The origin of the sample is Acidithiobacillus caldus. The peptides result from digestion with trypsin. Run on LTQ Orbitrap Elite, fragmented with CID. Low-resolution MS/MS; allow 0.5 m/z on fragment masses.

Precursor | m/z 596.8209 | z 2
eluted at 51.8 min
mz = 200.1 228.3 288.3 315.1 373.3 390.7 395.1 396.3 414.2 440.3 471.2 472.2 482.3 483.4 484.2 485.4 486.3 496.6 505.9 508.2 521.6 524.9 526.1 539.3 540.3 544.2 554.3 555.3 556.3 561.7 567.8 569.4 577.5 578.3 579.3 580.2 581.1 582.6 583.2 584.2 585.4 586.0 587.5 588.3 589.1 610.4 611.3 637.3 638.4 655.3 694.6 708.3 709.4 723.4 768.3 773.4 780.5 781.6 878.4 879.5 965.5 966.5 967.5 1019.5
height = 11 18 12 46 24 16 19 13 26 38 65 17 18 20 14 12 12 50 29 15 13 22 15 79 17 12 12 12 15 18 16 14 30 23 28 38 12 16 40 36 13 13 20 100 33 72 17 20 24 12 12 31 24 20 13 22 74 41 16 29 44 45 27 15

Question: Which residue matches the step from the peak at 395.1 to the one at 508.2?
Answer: Measured gap 113.1 versus residue mass 113.1: a match to leucine or isoleucine (L/I).

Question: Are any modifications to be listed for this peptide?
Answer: Modifications to report: none.

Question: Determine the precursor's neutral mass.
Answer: In daltons, 1191.627, from (m/z − 1.00728) × 2.

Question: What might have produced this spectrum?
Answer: NLSGLAELYGR
How sure: firm, 99%
Lower-ranked matches: none

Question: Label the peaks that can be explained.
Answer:
395.1  y3
508.2  y4
637.3  y5
708.3  y6
878.4  y8
965.5  y9
483.4  y9++
228.3  b2
315.1  b3
556.3  b6
780.5  b8-H2O
200.1  a2
781.6  b8-H2O iso1

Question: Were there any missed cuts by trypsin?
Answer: Missed sites: 0.

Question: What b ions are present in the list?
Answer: b2, b3 and b6.

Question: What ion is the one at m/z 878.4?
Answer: The peak at m/z 878.4 comes from y8, that is, the last 8 residues (GLAELYGR), charge 1+.

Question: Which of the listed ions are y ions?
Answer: y3, y4, y5, y6, y8 and y9.